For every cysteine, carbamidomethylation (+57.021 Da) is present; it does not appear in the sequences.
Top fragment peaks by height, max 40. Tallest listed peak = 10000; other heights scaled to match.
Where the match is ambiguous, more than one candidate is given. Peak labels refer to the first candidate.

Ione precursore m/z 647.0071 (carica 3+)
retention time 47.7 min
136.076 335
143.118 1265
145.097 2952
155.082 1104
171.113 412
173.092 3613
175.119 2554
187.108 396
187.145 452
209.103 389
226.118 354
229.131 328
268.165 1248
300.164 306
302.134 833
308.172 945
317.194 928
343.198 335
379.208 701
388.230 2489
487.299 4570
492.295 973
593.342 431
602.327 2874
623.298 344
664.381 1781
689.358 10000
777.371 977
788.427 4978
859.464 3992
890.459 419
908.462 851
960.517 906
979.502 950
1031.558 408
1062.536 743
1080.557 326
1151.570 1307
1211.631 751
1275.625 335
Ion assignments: 143.12 is int LG-CO; 145.10 is a2; 155.08 is b2-H2O; 171.11 is int LG; 173.09 is b2; 175.12 is y1; 187.11 is int VS; 209.10 is int HA; 229.13 is y2-NH3; 268.17 is b3-H2O; 300.16 is y3-NH3; 302.13 is int VSD; 308.17 is int GIH; 317.19 is y3; 343.20 is b4; 379.21 is int GIHA; 388.23 is y4; 487.30 is y5; 593.34 is b6; 602.33 is y6; 664.38 is b7; 689.36 is y7; 788.43 is y8; 859.46 is y9; 890.46 is b9-H2O; 908.46 is b9; 960.52 is y10; 979.50 is b10; 1031.56 is y11; 1062.54 is b11-H2O; 1080.56 is b11; 1211.63 is y13-CH4SO; 1275.63 is y13
Putative IDs:
1) ATLGIHAPM(+15.99)ATAVSDVAAAR, near certain, 99%
Chemical formula: C82H139N25O27S
Theoretical neutral mass: 1937.9993 Da
Matched intensity: 92%
Bond coverage: 14 of 19
Observed mass: 1937.999 Da
Residues whose order the peaks leave open: A1-T2, L3-G4, I5-H6, P8-M9

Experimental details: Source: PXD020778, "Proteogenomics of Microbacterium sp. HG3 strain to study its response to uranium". Source species: Microbacterium sp. Protein digestion was performed with trypsin. Source instrument: Q Exactive HF.